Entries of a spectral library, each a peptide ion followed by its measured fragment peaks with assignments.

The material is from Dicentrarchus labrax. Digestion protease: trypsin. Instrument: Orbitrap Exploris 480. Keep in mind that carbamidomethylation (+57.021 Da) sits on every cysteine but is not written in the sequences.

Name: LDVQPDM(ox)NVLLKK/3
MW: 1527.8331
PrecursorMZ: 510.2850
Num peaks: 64
120.081 37
129.102 94 y1-H2O
130.086 22 y1-NH3
136.076 52
138.055 11
145.097 13
147.113 40 y1
157.133 11
173.092 7
175.119 9
183.113 32
185.092 6 int. PD-CO
187.108 45 int. DV-CO
199.180 10 int. LL-CO
201.123 51 a2
211.108 18 b2-H2O
213.087 15 int. PD
215.103 25 int. DV
227.176 6 int. LL
228.134 42 int. VQ
229.118 64 b2
232.129 6
242.186 9 int. LK
257.196 7 y2-H2O
275.207 26 y2
282.182 6
283.126 8
327.203 6 int. NVL
328.184 11 b3
343.162 13 int. DVQ
345.214 6
360.122 8 int. PDM(ox)
388.293 17 y3
431.265 6 y7²⁺
456.237 10
474.163 9 int. PDM(ox)N
479.219 6
488.217 9
501.374 27 y4
504.606 7 parent-NH3³⁺
505.306 25 y9-CH4SO²⁺
528.296 6 y9-H2O²⁺
528.794 6 y9-NH3²⁺
537.305 100 y9²⁺
545.241 7
554.254 9
560.333 10
560.824 22
573.234 10 int. PDM(ox)NV
592.331 23 y10-H2O²⁺
592.823 45 y10-NH3²⁺
600.444 6 y5
684.270 11
686.319 10 int. PDM(ox)NVL
708.379 7 y12²⁺
714.481 7 y6
797.528 6 y7-CH4SO
799.392 8
803.401 9
861.525 10 y7
912.566 6
976.548 13 y8
1009.604 36 y9-CH4SO
1073.601 82 y9
How sure: 99%

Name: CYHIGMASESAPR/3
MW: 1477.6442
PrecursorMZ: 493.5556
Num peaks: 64
120.081 6
129.102 100
130.087 3
131.081 2
133.043 2 a1
136.076 7 Imm-Y
147.113 7
159.077 3
175.119 17 y1
183.149 29
189.086 4
197.165 2
199.072 3
211.144 13
217.082 4
218.149 4
225.160 3
238.119 2
242.151 2
242.187 9
255.145 7 y2-NH3
272.171 9 y2
282.180 4
285.157 3
316.137 3 b5²⁺
330.127 3
343.209 6 y3
343.657 5
346.245 3
389.211 3
399.150 4
411.224 2
427.760 3
429.198 2
430.241 32 y4
436.271 23
445.314 2
461.159 11 b3
475.290 9
476.285 2
502.298 7
540.267 2
541.273 5 y5-H2O
559.282 12 y5
574.246 3 b4
574.358 2
588.370 3
615.380 8
616.391 2
628.319 4
631.265 11 b5
646.316 13 y6
686.428 5
699.346 2 y7-H2O
703.400 8
717.352 5 y7
734.312 2 a6
743.441 78
762.307 7 b6
774.435 29
833.345 5 b7
871.536 3
887.523 9
902.360 3 b8-H2O
How sure: 99%

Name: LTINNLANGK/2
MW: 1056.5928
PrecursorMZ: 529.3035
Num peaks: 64
120.081 7
125.107 7
129.102 31 y1-H2O
130.086 9 y1-NH3
131.081 12
136.076 22
142.123 27
147.113 16 y1
152.107 16
159.077 8
169.133 15
173.128 8
175.119 43
183.113 7
187.144 100 a2
197.129 23 b2-H2O
204.134 20 y2
206.127 11
209.105 7
210.026 13
215.139 57 b2
228.134 15 int. IN
229.093 12 int. NN
241.646 7
242.149 9
254.150 7
274.188 17
301.152 7 y3-NH3
303.203 7
310.213 11 b3-H2O
318.177 32 y3
342.177 20 int. INN
372.188 7 y4-NH3
389.215 43 y4
411.247 28
413.213 9 int. NNLA
432.247 8
482.285 55
485.276 8 y5-NH3
502.302 18 y5
594.791 7
595.370 43
599.314 6 y6-NH3
610.232 10
616.342 30 y6
649.815 7
651.267 13
663.266 10
679.290 8
681.279 29
682.272 7
696.335 6
706.399 13
713.360 21 y7-NH3
723.430 14
730.385 91 y7
741.350 8
752.395 10
793.436 8
810.456 16
826.444 13 y8-NH3
843.470 58 y8
927.499 8 y9-NH3
944.518 29 y9
How sure: 99%

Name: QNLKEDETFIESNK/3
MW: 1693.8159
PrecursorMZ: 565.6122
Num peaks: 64
120.081 100 Imm-F
129.102 67 y1-H2O
130.087 7 y1-NH3
136.076 7
147.112 16 y1
181.060 5
198.087 5
200.140 5
215.139 6 int. IE-CO
221.129 13 int. TF-CO
225.098 6 b2-H2O
226.119 9
233.165 15
243.108 6 b2
243.136 9 int. IE
244.130 8 y2-NH3
245.078 6 int. ED
249.123 6 int. TF
261.156 20 y2
295.662 5 y5²⁺
330.172 5 y3-H2O
348.188 38 y3
355.677 8 b6-H2O²⁺
369.195 5 y6²⁺
456.725 6
459.220 24 y4-H2O
460.216 7
461.718 8
462.213 9
465.736 4
470.721 10 b8-H2O²⁺
477.230 67 y4
502.207 5
512.741 4
521.255 5
521.746 9
530.259 5
535.246 6
544.249 6 b9-H2O²⁺
553.602 10
554.273 7
559.609 14 parent-H2O³⁺
578.296 5
585.252 5
590.314 70 y5
596.305 7 b5-NH3
603.262 7
670.327 7 y11²⁺
711.335 20 b6-NH3
714.387 4
737.380 42 y6
812.379 4
838.433 15 y7
839.414 9
840.368 14 b7-NH3
857.403 6 b7
923.413 13
930.463 7
940.441 7 b8-H2O
941.430 11 b8-NH3
958.462 6 b8
1070.475 5
1088.501 5 b9-NH3
1211.540 5 y10
How sure: 99%

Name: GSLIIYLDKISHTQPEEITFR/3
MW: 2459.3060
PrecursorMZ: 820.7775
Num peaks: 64
120.081 72 Imm-F
129.102 20
130.086 8
136.076 100 Imm-Y
147.113 14
159.092 7
171.076 6
175.119 11 y1
197.129 5 int. IT-H2O
198.088 7
199.072 5
201.124 5 int. SL
215.140 6 int. IT
216.099 11
228.133 8
240.134 36 b3-H2O
248.161 8
249.161 5
258.145 16 b3
261.160 5
283.144 9
343.234 8 a4
361.150 8
362.134 9
371.229 19 b4
379.161 6
395.229 10
481.209 5
509.208 8
510.261 12 y8²⁺
609.324 7
708.375 7
723.367 6
793.436 8
811.369 7
812.390 5
850.938 7 y14²⁺
865.518 9
870.441 5
871.431 5
891.458 27 y7
907.485 12 y15²⁺
927.459 18
980.504 9 y16-NH3²⁺
989.012 20 y16²⁺
1003.585 5 b9
1019.512 8 y8
1037.055 6
1042.483 22
1045.557 25 y17²⁺
1065.524 6
1086.561 5
1102.585 7
1113.521 27
1120.564 11 y9
1136.559 5
1227.566 5
1257.620 6 y10
1260.583 14
1262.609 6
1344.646 12 y11
1423.658 5
1424.654 7
1457.743 5 y12
How sure: 99%